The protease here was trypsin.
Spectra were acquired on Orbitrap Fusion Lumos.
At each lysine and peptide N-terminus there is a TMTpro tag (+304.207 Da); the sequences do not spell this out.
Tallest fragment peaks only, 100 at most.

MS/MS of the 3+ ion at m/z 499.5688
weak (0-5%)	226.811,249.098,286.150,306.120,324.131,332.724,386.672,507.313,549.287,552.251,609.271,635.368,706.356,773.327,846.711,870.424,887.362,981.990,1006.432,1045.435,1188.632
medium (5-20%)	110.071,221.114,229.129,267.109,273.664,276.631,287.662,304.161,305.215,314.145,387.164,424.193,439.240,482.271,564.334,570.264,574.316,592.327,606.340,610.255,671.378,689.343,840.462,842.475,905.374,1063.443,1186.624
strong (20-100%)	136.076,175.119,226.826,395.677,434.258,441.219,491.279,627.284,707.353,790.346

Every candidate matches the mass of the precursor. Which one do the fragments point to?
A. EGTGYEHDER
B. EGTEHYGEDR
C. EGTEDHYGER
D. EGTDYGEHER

EGTDYGEHER, labeled D.

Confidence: 99%
Peaks accounted for:
| m/z | ion |
|---|---|
| 110.071 | H immonium |
| 136.076 | Y immonium |
| 175.119 | y1 |
| 221.114 | y3++ |
| 249.098 | internal EH-H2O |
| 267.109 | internal EH |
| 276.631 | y4-H2O++ |
| 286.150 | y2-H2O |
| 304.161 | y2 |
| 305.215 | intact tag |
| 306.120 | internal GEH-H2O |
| 314.145 | y5++ |
| 324.131 | internal GEH |
| 386.672 | y6-H2O++ |
| 387.164 | y6-NH3++ |
| 395.677 | y6++ |
| 424.193 | y3-NH3 |
| 434.258 | b1 |
| 441.219 | y3 |
| 491.279 | b2 |
| 552.251 | y4-H2O |
| 564.334 | a3 |
| 570.264 | y4 |
| 574.316 | b3-H2O |
| 592.327 | b3 |
| 609.271 | y5-H2O |
| 610.255 | y5-NH3 |
| 627.284 | y5 |
| 689.343 | b4-H2O |
| 707.353 | b4 |
| 773.327 | y6-NH3 |
| 790.346 | y6 |
| 870.424 | b5 |
| 887.362 | y7-H2O |
| 905.374 | y7 |
| 1045.435 | y9-H2O |
| 1063.443 | y9 |